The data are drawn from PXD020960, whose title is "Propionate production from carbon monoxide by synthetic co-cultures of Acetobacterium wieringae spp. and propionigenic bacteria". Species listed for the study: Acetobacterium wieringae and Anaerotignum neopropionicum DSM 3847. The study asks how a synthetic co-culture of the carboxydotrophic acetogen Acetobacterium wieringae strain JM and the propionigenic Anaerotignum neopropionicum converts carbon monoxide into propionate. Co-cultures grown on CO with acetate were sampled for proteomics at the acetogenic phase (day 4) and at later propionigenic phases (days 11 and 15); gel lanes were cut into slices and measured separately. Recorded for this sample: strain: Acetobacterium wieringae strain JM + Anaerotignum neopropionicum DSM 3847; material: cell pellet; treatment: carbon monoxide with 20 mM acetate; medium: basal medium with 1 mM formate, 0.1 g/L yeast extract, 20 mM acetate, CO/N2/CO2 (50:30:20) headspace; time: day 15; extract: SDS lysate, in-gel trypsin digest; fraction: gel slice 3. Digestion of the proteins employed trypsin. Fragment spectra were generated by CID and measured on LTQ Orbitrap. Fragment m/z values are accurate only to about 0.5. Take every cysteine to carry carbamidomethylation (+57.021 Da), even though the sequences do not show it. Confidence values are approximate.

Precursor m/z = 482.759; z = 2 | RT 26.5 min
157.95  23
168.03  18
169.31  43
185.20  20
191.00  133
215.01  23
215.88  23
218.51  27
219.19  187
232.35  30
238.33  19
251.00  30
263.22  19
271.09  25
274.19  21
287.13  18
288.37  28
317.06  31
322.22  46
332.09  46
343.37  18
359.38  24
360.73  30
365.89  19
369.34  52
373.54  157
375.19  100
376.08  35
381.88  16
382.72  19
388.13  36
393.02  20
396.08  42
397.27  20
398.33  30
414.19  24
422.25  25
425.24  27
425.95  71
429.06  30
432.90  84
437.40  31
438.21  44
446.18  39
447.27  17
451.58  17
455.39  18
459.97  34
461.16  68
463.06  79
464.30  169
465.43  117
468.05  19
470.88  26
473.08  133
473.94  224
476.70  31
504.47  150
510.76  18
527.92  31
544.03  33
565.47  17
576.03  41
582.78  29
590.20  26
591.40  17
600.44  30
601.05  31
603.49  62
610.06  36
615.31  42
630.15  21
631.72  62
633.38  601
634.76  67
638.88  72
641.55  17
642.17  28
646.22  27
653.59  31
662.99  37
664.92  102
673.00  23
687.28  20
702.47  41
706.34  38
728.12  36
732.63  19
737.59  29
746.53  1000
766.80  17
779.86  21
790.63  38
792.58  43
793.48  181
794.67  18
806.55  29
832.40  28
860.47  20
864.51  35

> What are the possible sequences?
AFLEETVR
Certainty: confident, 99%

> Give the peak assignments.
- 274.19: y2+
- 375.19: y3+
- 504.47: y4+
- 633.38: y5+
- 746.53: y6+
- 219.19: b2+
- 461.16: b4+
- 590.20: b5+
- 615.31: y5-H2O+
- 191.00: a2+
- 473.94: precursor-H2O++
- 376.08: y3+ isotope

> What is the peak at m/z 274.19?
The peak at m/z 274.19 comes from y2+, that is, the last 2 residues (VR), charge 1+.